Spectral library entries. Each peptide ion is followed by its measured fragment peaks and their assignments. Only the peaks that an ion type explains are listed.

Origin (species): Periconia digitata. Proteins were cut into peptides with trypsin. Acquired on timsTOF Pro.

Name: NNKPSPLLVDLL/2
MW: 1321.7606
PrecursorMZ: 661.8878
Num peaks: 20
357.181 9 b3
360.208 14 y3
424.230 19 b8-NH3 2+
432.743 5 b8 2+
459.278 9 y4
473.773 5 b9-NH3 2+
482.283 7 b9 2+
508.308 6 int(PSPLL)
607.380 8 int(PSPLLV)
620.302 3 b6-H2O
734.375 3 b7-NH3
751.408 51 b7
847.464 4 b8-NH3
864.488 43 b8
935.562 8 a9
963.555 33 b9
1060.576 8 b10-H2O
1078.589 100 b10
1163.664 20 a11
1191.657 17 b11
Reliability: confident, 98%

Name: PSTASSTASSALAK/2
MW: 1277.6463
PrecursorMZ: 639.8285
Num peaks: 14
268.126 3 b3-H2O
339.160 7 b4-H2O
357.174 2 b4
576.327 5 y6
647.369 2 y7
818.426 2 y9-NH3
835.451 7 y9
922.481 21 y10
948.420 3 b11
993.518 6 y11
1061.511 3 b12
1076.551 4 y12-H2O
1094.567 9 y12
1278.641 100 precursor
Reliability: confident, 99%

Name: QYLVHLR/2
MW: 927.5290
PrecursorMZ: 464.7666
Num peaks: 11
271.173 9 y2-NH3
387.202 5 b3-H2O
405.214 8 b3
425.254 24 y3
456.261 13 precursor-NH3 2+
486.268 6 b4-H2O
507.313 6 y4-NH3
524.320 79 y4
624.309 14 b5-NH3
637.407 100 y5
800.471 42 y6
Reliability: probable, 95%